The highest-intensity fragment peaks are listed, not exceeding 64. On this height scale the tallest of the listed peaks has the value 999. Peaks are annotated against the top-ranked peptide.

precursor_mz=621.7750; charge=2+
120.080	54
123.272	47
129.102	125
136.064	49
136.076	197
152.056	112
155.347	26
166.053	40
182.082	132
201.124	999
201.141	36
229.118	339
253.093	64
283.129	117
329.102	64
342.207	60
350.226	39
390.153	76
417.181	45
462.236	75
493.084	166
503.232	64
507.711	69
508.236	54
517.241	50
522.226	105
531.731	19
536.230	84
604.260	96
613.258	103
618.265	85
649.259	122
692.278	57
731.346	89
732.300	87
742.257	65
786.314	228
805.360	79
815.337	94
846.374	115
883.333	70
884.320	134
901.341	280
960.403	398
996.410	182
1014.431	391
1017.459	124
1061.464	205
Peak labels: [(182.082, "y1 +Y"), (283.129, "y2 +T"), (649.259, "y5 +HDN"), (786.314, "y6 +H"), (901.341, "y7 +D"), (1014.431, "y8 +I"), (507.711, "y8++"), (229.118, "b2 +DI"), (342.207, "b3 +I"), (731.346, "b6 +DHH"), (846.374, "b7 +D"), (1061.464, "b9 +NT"), (883.333, "y7-H2O"), (884.320, "y7-NH3"), (996.410, "y8-H2O"), (522.226, "b9-H2O++"), (201.124, "a2"), (613.258, "precursor-NH3++"), (253.093, "DH internal"), (390.153, "DHH internal"), (503.232, "IDHH internal"), (136.076, "immonium Y")]
First choice: DIIDHHDNTY
P(correct): 0.99
Other possibilities: none
Elemental formula: C53H75N15O20 | Calculated monoisotopic mass: 1241.5313 Da | Share of listed intensity explained: 66% | Cleavages seen: 8 of 9 | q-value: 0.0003 | Measured neutral mass: 1241.535 Da | Order not shown by the fragments: D1-I2

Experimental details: The sample was prepared from Homo sapiens. Sample conditions: strain: C1R.B*35:01; material: B-lymphoblastoid cells; genotype: transfected with HLA-B*35:01; treatment: uninfected; extract: HLA class I peptides immunopurified with W6/32 antibody; fraction: pool 1. Proteolytic digestion was not part of the sample preparation. The instrument used was Q Exactive.